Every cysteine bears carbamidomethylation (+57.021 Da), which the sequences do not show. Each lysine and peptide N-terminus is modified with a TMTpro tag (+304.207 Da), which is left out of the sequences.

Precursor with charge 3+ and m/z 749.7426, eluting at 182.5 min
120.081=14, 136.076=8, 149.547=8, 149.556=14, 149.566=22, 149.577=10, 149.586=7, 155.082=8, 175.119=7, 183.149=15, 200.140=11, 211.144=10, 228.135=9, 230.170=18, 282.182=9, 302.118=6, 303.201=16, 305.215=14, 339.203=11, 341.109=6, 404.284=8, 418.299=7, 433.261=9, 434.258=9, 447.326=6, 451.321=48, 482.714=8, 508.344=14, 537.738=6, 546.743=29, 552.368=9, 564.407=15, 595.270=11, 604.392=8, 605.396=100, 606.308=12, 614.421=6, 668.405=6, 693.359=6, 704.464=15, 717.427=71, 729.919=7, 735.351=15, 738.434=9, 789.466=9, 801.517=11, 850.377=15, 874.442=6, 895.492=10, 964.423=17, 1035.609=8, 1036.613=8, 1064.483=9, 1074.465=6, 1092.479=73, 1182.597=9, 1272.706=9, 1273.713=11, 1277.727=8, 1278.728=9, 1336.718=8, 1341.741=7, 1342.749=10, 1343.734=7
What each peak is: 451.321 y1; 508.344 y2; 605.396 y3; 303.201 y3 2+; 704.464 y4; 434.258 b1; 606.308 b3; 735.351 b4; 850.377 b5; 964.423 b6; 1092.479 b7; 1074.465 b7-H2O; 1064.483 a7; 282.182 PLA internal; 339.203 QPL internal; 305.215 intact tag
Peptide matches:
  EGDEDNQPLAGLVPGK | almost certain
PTMs: only the fixed ones; Formula: C85[13C]14H161N21[15N]4O33; Error: +0.9 ppm; Matched intensity: 42%; Bonds covered: 10 of 15; Source protein: Protein PALS1 (Pals1, Q9JLB2); Residues: 395-410; Organism: Mus musculus

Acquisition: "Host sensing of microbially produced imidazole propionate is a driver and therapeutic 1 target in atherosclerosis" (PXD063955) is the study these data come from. The sample analysed here came from Mus musculus. The protease used was trypsin. For these measurements the instrument was Orbitrap Fusion and fragmentation was done by HCD.